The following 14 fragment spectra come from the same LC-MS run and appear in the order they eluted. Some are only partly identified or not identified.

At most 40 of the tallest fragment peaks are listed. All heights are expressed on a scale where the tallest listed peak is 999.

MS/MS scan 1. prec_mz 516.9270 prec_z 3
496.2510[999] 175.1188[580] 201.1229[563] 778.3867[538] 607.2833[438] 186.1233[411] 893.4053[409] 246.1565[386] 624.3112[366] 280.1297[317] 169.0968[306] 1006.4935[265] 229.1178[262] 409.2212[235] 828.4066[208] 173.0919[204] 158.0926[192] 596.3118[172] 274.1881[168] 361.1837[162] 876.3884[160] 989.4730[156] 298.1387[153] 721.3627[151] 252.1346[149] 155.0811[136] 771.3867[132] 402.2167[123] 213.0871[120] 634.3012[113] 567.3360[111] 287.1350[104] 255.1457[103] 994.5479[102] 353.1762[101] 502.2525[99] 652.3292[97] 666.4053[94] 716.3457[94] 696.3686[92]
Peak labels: 155.0811 int GP; 158.0926 y1-NH3; 175.1188 y1; 201.1229 a2; 229.1178 b2; 246.1565 y2; 361.1837 y6++; 409.2212 y3; 496.2510 y4; 596.3118 y10++; 607.2833 y5-NH3; 624.3112 y5; 716.3457 y12-H2O++; 721.3627 y6; 771.3867 b6; 778.3867 y7; 828.4066 b7; 876.3884 y8-NH3; 893.4053 y8; 989.4730 y9-NH3; 1006.4935 y9
Best match: VEEK[Carbamidomethyl]LDGPQSYAR
Certainty: 70%

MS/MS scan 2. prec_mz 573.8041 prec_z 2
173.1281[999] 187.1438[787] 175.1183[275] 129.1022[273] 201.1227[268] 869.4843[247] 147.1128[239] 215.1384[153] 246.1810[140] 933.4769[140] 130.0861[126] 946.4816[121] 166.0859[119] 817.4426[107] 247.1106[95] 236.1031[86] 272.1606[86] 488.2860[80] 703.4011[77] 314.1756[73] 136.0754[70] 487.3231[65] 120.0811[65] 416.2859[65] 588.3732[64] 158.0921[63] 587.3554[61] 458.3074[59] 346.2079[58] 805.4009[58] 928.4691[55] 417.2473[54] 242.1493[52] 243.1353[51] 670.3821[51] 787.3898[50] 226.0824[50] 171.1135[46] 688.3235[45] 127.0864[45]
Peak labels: 129.1022 y1-H2O; 130.0861 y1-NH3; 147.1128 y1; 171.1135 int AV; 173.1281 a2; 201.1227 b2; 215.1384 int LE-CO; 242.1493 int AAV; 243.1353 int LE; 246.1810 y2; 416.2859 y4; 487.3231 y5; 588.3732 y6; 703.4011 y7; 817.4426 y8; 928.4691 y9-H2O; 946.4816 y9
Best match: SLENDTAAVVK
Certainty: 99%
Chemical formula: C48H83N13O19

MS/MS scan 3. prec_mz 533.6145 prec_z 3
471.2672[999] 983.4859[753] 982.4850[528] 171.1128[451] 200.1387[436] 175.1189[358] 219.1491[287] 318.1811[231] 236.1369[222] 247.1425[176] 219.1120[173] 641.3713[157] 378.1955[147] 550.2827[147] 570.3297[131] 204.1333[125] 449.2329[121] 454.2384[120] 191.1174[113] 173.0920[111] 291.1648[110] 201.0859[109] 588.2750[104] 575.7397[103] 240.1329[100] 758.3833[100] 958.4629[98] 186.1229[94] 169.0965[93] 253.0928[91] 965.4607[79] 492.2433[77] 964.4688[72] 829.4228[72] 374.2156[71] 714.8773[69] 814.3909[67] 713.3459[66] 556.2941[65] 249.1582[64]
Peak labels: 175.1189 y1; 236.1369 y4++; 240.1329 b2-NH3; 374.2156 y3; 454.2384 y4-NH3; 471.2672 y4; 570.3297 y5; 588.2750 b5; 641.3713 y6; 758.3833 b7; 829.4228 b8; 958.4629 b9
Best match: AK[Carbamidomethyl]MAELGAEAVPAQR
Certainty: 45%
Next best: [Carbamidomethyl]-AKMAELGAEAVPAQR, 20%
Positional isomers that this scan does not fully resolve.

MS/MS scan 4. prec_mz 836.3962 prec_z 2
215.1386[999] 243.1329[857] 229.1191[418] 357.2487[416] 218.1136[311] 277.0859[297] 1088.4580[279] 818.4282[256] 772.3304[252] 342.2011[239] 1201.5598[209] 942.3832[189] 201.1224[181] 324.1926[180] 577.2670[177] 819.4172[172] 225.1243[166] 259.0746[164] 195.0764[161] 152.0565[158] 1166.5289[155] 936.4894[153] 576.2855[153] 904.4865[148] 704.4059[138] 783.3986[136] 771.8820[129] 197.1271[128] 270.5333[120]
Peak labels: 201.1224 int VE-CO; 215.1386 a2; 218.1136 y2; 225.1243 b2-H2O; 229.1191 int VE; 243.1329 b2; 324.1926 b3-H2O; 342.2011 b3; 771.8820 y15++; 772.3304 y8; 1088.4580 y11; 1201.5598 y12
Best match: ELVEINTTHSAGDSAQ
Certainty: 90%
Chemical formula: C68H110N20O29

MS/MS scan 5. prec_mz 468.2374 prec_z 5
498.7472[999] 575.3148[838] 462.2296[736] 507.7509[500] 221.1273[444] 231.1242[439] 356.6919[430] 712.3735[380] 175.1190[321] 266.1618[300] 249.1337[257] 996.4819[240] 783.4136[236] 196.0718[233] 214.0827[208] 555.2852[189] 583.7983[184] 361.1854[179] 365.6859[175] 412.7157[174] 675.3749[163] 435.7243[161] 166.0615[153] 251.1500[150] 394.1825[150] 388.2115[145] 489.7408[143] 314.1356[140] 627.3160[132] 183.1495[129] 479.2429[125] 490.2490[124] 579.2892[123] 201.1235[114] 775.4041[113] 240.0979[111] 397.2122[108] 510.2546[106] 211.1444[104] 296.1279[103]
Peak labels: -
Best match: not identified

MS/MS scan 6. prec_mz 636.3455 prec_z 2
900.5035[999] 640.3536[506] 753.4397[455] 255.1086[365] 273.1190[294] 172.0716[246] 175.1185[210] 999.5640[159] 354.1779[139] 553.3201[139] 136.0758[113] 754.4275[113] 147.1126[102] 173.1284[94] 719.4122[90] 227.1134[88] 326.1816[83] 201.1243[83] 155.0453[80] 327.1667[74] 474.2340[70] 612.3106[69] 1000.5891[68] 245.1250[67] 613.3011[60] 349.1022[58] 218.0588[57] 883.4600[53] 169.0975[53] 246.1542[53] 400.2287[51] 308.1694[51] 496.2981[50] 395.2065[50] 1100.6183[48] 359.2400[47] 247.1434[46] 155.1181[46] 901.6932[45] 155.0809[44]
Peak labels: 155.0453 b2-NH3; 172.0716 b2; 173.1284 int TV-CO; 175.1185 y1; 201.1243 int TV; 245.1250 a3; 246.1542 y2; 247.1434 int VF; 255.1086 b3-H2O; 273.1190 b3; 308.1694 int GHI; 354.1779 b4-H2O; 359.2400 y3; 395.2065 int LSGH; 496.2981 y4; 553.3201 y5; 640.3536 y6; 753.4397 y7; 900.5035 y8; 999.5640 y9; 1100.6183 y10
Best match: GNTVFLSGHIAR
Certainty: 99%
Chemical formula: C56H90N18O16

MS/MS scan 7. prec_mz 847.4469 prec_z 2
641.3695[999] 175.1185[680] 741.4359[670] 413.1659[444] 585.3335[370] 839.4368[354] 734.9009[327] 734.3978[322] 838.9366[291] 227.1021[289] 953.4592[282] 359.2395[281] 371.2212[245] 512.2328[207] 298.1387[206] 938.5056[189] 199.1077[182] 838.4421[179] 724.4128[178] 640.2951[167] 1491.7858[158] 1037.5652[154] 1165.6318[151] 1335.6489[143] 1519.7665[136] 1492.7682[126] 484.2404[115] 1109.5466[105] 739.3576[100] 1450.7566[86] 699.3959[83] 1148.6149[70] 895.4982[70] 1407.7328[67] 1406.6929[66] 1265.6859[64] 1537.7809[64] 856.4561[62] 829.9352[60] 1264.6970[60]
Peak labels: 175.1185 y1; 199.1077 a2; 227.1021 b2; 298.1387 b3; 359.2395 y3; 413.1659 b4; 484.2404 a5; 512.2328 b5; 585.3335 y5; 640.2951 b6; 641.3695 y11++; 724.4128 y6-NH3; 734.3978 y13++; 734.9009 y13++ 13C; 739.3576 b7; 741.4359 y6; 838.9366 precursor-NH3++; 839.4368 y7-NH3; 856.4561 y7; 938.5056 y8-NH3; 953.4592 b9; 1037.5652 y9-NH3; 1109.5466 b10; 1165.6318 y10-NH3; 1264.6970 y11-NH3; 1335.6489 b12; 1406.6929 b13; 1450.7566 y13-NH3; 1491.7858 a14; 1519.7665 b14
Best match: PEADVQVVDRPEAIR
Certainty: 99%
Chemical formula: C72H120N22O25

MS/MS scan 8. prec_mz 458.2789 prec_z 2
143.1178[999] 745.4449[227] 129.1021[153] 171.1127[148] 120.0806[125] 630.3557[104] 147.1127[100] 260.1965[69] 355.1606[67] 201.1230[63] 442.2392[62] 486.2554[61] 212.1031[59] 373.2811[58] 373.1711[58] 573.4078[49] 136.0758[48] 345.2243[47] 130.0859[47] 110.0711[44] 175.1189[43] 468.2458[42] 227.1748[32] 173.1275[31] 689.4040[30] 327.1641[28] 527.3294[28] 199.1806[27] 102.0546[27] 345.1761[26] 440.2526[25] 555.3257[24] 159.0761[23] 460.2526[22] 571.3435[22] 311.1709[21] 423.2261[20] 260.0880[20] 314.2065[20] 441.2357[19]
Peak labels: 129.1021 y1-H2O; 130.0859 y1-NH3; 143.1178 a2; 147.1127 y1; 171.1127 b2; 173.1275 int SI-CO; 199.1806 int IL-CO; 201.1230 int SI; 227.1748 int IL; 260.0880 int GN[Deamidated]S; 260.1965 y2; 314.2065 int SIL; 373.1711 int IGN[Deamidated]S; 373.2811 y3; 745.4449 y7
Best match: GIGN[Deamidated]SILIK
Certainty: 90%
Chemical formula: C41H74N10O13

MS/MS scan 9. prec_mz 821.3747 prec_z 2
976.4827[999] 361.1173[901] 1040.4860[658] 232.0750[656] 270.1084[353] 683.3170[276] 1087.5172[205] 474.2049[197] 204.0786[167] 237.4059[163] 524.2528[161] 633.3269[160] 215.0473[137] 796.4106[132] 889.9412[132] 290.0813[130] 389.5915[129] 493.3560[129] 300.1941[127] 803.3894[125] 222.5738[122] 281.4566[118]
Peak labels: 204.0786 a2; 232.0750 b2; 290.0813 int C[Carbamidomethyl]E; 361.1173 b3; 474.2049 b4; 683.3170 y6; 796.4106 y7; 1040.4860 y9
Best match: AC[Carbamidomethyl]EIQPM[Oxidation]LC[Carbamidomethyl]GTAFK
Certainty: 85%
Chemical formula: C69H112N18O22S3

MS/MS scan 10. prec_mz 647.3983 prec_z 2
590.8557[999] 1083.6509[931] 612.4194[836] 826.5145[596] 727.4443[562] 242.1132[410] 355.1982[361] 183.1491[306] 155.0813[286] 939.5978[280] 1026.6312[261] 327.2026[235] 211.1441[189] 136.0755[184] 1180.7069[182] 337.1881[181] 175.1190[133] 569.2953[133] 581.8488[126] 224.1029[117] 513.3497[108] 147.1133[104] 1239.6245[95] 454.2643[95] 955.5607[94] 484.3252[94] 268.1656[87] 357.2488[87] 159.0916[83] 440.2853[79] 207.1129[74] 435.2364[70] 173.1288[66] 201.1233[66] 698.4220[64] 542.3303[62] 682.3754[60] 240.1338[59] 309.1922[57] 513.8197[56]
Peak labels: 147.1133 y1; 155.0813 int PG; 173.1288 int SL-CO; 183.1491 a2; 201.1233 int SL; 211.1441 b2; 224.1029 int PGS-H2O; 242.1132 int PGS; 268.1656 b3; 327.2026 a4; 337.1881 b4-H2O; 355.1982 b4; 357.2488 y3; 454.2643 int PGSLV; 513.3497 y4; 513.8197 y9++; 542.3303 y10++; 569.2953 int PGSLVD; 581.8488 y11-H2O++; 590.8557 y11++; 612.4194 y5; 682.3754 b7; 727.4443 y6; 826.5145 y7; 939.5978 y8; 1026.6312 y9; 1083.6509 y10; 1180.7069 y11
Best match: LPGSLVDVRPIK
Certainty: 99%
Chemical formula: C59H104N16O16

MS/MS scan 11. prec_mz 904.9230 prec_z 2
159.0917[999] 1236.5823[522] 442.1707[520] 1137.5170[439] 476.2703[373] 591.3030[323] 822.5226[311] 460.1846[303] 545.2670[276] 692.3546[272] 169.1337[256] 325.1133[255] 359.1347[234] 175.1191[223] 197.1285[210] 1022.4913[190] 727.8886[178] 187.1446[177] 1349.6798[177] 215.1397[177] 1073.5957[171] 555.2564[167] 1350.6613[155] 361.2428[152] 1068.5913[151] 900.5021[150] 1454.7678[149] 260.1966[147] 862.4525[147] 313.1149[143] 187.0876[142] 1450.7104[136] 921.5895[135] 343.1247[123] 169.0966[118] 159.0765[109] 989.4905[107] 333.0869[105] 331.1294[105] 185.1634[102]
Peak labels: 159.0917 immonium W; 187.1446 int TI-CO; 197.1285 int TI-H2O; 215.1397 int TI; 260.1966 y2; 333.0869 int DC[Carbamidomethyl]G; 359.1347 b3; 361.2428 y3; 442.1707 b4-H2O; 460.1846 b4; 476.2703 y4; 555.2564 b5-H2O; 591.3030 y5; 692.3546 y6; 862.4525 y8; 1022.4913 y9; 1137.5170 y10; 1236.5823 y11; 1349.6798 y12; 1450.7104 y13
Best match: DGWTIVDC[Carbamidomethyl]GITN[Deamidated]DTIK
Certainty: 98%
Chemical formula: C77H121N19O29S

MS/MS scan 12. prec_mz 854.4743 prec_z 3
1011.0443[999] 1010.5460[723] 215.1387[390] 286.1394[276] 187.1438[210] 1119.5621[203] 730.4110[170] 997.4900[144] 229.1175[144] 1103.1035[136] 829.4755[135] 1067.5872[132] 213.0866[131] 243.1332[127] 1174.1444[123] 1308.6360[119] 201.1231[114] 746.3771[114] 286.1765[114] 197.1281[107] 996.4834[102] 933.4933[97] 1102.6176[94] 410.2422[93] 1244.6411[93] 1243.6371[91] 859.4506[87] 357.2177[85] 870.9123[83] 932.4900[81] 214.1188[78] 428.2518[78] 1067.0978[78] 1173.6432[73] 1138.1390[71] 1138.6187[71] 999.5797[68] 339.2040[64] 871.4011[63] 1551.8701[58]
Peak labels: 187.1438 a2; 197.1281 b2-H2O; 214.1188 int AAA; 215.1387 b2; 286.1765 b3; 339.2040 b4-H2O; 357.2177 b4; 410.2422 b5-H2O; 428.2518 b5; 933.4933 y17++; 1010.5460 y19++; 1011.0443 y19++ 13C; 1067.0978 y20++; 1102.6176 y21++; 1138.1390 y22++; 1173.6432 y23++; 1174.1444 y23++ 13C
Best match: TLAAALPGSIAVVRPGNPELSEELR with an M+1 precursor
Certainty: 85%
Chemical formula: C112H190N32O36

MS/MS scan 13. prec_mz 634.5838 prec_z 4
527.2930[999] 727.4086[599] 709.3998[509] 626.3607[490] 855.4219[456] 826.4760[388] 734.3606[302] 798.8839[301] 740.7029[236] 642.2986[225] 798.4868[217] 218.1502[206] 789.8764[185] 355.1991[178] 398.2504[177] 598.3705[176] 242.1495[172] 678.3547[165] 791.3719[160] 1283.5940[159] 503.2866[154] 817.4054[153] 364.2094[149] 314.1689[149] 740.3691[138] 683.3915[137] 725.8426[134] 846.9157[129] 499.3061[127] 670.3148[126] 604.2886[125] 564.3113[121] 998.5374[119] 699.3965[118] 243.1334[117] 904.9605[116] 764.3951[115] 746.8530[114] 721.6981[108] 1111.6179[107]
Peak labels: -
Best match: unassigned

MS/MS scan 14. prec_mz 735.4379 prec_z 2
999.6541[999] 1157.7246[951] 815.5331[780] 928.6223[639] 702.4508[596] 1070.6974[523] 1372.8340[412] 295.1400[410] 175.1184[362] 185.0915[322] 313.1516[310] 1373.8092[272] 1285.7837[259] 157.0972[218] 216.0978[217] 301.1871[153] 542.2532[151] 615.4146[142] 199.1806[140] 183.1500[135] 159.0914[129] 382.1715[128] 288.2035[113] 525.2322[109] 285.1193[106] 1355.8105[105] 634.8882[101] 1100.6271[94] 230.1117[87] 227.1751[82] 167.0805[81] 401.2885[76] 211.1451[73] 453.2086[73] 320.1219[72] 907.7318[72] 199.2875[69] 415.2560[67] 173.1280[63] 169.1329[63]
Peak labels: 157.0972 a2; 167.0805 b2-H2O; 175.1184 y1; 185.0915 b2; 199.1806 int LL-CO; 216.0978 int SQ; 227.1751 int LL; 230.1117 int SAA; 288.2035 y2; 295.1400 b3-H2O; 313.1516 b3; 382.1715 b4-H2O; 401.2885 y3; 415.2560 int LLST; 453.2086 b5-H2O; 525.2322 b6-NH3; 542.2532 b6; 615.4146 y5; 634.8882 y12-NH3++; 702.4508 y6; 815.5331 y7; 928.6223 y8; 999.6541 y9; 1070.6974 y10; 1157.7246 y11; 1285.7837 y12; 1355.8105 y13-NH3; 1372.8340 y13
Best match: PSQSAALLSTLLLR
Certainty: 99%
Chemical formula: C65H116N18O20

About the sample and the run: organism=Cupriavidus metallidurans CH34. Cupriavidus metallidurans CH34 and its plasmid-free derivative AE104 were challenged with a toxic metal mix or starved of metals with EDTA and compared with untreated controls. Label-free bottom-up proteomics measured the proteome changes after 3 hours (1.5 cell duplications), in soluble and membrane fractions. Digestion: trypsin. Acquisition details: instrument Orbitrap Exploris 480, fragmentation HCD.